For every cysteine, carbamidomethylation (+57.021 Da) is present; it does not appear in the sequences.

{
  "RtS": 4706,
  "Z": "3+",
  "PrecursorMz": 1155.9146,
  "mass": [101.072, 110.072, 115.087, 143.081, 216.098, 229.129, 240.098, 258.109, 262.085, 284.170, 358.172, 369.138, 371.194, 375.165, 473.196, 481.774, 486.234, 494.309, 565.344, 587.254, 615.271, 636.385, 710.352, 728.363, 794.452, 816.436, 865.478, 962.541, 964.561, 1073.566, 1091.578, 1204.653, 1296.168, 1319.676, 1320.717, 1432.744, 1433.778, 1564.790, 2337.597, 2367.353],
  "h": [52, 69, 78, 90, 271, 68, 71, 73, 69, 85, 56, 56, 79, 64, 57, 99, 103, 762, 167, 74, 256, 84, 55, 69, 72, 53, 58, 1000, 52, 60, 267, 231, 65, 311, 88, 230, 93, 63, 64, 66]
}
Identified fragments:
- y2+ +HK, 284.17
- y4+ +PL, 494.31
- y5+ +A, 565.34
- y6+ +A, 636.39
- y8+ +SA, 794.45
- y9+ +A, 865.48
- y10+ +P, 962.54
- y10++, 481.77
- y11+ +E, 1091.58
- y12+ +L, 1204.65
- y13+ +D, 1319.68
- b2+ +AA, 143.08
- b4+ +SQ, 358.17
- b5+ +Q, 486.23
- b6+ +E, 615.27
- b7+ +I, 728.36
- y11-H2O+, 1073.57
- y24-H2O++, 1296.17
- b7-H2O+, 710.35
- a2+, 115.09
- SQ internal, 216.10
- QE-H2O internal, 240.10
- QE internal, 258.11
- QEI internal, 371.19
- SQQE internal, 473.20
- imm. Q, 101.07
- imm. H, 110.07
Interpretation: AASQQEIEQSIETLNMLM(+15.99)LDLEPASAAAPLHK (confidence 0.45) / AASQQEIEQSIETLNM(+15.99)LMLDLEPASAAAPLHK (confidence 0.45)
Source protein: Tensin-1 (TNS1, Q9HBL0) | Measured neutral mass: 3464.722 Da

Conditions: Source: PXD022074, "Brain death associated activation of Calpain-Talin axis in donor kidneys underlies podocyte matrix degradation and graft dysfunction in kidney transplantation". Species sampled: Homo sapiens. Enzyme: trypsin. Which instrument? Q Exactive HF.